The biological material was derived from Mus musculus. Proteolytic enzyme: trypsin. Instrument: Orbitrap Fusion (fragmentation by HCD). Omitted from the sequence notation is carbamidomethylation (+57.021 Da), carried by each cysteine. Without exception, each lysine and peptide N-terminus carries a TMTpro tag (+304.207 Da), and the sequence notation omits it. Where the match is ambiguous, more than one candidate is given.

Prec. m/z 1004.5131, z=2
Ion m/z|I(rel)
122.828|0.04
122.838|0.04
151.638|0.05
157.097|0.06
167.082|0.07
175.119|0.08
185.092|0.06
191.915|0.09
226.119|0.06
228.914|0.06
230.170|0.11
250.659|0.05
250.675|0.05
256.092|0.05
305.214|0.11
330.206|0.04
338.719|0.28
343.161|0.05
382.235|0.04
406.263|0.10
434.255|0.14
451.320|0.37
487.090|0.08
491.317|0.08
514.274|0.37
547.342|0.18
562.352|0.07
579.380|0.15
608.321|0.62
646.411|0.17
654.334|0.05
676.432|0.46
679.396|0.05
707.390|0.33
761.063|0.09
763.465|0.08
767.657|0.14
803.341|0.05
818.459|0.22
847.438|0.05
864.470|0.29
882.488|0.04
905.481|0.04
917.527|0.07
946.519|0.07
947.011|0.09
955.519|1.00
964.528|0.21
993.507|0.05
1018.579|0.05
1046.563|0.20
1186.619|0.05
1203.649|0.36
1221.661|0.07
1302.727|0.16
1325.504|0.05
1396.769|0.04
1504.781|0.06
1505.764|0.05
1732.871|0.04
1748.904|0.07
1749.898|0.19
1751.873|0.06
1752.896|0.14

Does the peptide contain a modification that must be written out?
Yes. Modification(s): phosphorylation on S11.

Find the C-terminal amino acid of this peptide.
Arginine (R)

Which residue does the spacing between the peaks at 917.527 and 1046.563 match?
gap=129.036; residue=glutamate (E); residue mass=129.043

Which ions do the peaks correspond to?
175.119 → y1 +R
514.274 → y4 +PNQ
406.263 → b1 +T
608.321 → b3 +SD
707.390 → b4 +V
917.527 → b6 +PL
1046.563 → b7 +E
654.334 → y6-H3PO4
864.470 → y8-H3PO4
993.507 → y9-H3PO4
1203.649 → y11-H3PO4
1302.727 → y12-H3PO4
1504.781 → y14-H3PO4
1396.769 → b11-H3PO4
679.396 → a4
1018.579 → a7
955.519 → parent-H3PO4^2
305.214 → cleaved tag

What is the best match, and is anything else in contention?
1) TSDVPLEPLAS(+79.97)PNQR - secure

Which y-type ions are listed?
y1 and y4.